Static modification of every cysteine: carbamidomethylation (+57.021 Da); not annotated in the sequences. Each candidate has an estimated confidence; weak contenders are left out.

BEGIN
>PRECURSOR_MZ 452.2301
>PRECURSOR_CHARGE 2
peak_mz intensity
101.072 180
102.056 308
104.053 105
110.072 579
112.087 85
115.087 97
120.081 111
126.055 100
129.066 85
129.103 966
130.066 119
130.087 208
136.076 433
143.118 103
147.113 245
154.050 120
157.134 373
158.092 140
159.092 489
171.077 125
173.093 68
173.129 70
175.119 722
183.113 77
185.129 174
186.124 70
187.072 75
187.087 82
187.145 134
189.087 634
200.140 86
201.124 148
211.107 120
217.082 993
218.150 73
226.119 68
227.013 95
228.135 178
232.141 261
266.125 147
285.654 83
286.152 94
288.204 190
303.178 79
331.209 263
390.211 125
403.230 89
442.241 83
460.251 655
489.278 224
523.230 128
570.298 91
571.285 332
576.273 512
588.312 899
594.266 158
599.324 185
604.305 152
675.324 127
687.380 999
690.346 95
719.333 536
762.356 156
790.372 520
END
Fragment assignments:
175.119	y1 +R
232.141	y2 +G
331.209	y3 +V
460.251	y4 +E
588.312	y5 +Q
687.380	y6 +V
217.082	b2 +SE
158.092	y1-NH3
442.241	y4-H2O
570.298	y5-H2O
571.285	y5-NH3
285.654	y5-H2O++
189.087	a2
101.072	imm(Q)
102.056	imm(E)
112.087	imm(R-NH3)
Leading candidate: SEVQEVGR 0.99
Modifications: none
Formula: C36H62N12O15
Precursor error: -0.1 ppm
Cleavages seen: 6 of 7
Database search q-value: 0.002
Source protein: VWFA domain-containing protein (Tb07.26A24.970, Q57X62)
Measured neutral mass: 902.446 Da

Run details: Sample origin: Trypanosoma brucei. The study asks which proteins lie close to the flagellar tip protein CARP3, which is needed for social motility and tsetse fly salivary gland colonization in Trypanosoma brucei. Conditions of this sample: material: cells; time: bloodstream form. Proteins were proteolysed with trypsin. Run on Q Exactive. Peaks come from MaxQuant's processed lists, in which most multiply charged fragments are given as 1+.